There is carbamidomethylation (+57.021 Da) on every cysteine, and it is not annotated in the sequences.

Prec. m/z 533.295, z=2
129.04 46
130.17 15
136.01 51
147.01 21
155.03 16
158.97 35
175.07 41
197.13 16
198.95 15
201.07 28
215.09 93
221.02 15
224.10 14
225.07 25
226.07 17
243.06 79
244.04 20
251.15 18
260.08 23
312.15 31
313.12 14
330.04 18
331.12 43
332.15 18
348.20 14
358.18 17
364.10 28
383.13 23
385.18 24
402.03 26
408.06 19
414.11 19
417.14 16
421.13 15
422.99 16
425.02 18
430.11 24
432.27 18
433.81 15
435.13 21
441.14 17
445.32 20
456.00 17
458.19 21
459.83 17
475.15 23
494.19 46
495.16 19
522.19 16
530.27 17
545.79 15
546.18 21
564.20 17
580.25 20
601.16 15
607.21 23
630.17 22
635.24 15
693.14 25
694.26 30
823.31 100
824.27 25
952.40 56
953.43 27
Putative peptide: LEESIYALK [99%]
Mods: none
Monoisotopic mass: 1064.5754 Da
Intensity explained: 44%
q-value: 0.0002
Protein match: Tetratricopeptide TPR_2 (Tery_5036, Q10UX7)
Species: Trichodesmium erythraeum
Neutral mass: 1064.575 Da
Peak identities:
129.04: y1-H2O
136.01: immonium Y
147.01: y1
215.09: a2
225.07: b2-H2O
243.06: b2
260.08: y2
331.12: y3
441.14: b4-H2O
494.19: y4
495.16: y4 13C
607.21: y5
694.26: y6
823.31: y7
824.27: y7 13C
952.40: y8
953.43: y8 13C

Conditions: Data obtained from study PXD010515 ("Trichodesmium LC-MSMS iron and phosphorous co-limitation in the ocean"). This one is from Trichodesmium erythraeum IMS101. Sample conditions: strain: IMS101. Digestion was done with trypsin. Acquisition instrument: Orbitrap Fusion. MS2 resolution: low (0.5 m/z tolerance).